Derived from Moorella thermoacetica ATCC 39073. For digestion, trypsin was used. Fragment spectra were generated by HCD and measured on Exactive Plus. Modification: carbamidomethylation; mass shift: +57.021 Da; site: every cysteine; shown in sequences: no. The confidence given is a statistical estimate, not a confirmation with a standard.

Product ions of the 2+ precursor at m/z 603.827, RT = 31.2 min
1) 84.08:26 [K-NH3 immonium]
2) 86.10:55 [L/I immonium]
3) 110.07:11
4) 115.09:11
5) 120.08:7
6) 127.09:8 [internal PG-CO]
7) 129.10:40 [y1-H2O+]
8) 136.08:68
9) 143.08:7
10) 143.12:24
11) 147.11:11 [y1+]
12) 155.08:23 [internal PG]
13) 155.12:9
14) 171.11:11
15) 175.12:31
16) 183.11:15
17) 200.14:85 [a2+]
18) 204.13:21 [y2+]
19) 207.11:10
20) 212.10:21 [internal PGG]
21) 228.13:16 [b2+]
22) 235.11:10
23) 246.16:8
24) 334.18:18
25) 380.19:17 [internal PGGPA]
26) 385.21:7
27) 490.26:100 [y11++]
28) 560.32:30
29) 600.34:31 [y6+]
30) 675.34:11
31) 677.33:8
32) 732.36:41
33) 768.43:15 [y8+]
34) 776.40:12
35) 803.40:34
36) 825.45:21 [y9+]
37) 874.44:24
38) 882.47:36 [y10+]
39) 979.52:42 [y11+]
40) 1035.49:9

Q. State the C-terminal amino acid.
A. It is lysine (K).

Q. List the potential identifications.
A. NLPGGPAPEAVGK
Match probability: 99%
Looks chimeric with: GLYAAGDGAGVTR, 2+, precursor 604.31. Ions: b2+ 171.11, y1+ 175.12, b3+ 334.18, y6+ 560.32, y7+ 675.34, y8+ 732.36, y9+ 803.40, y10+ 874.44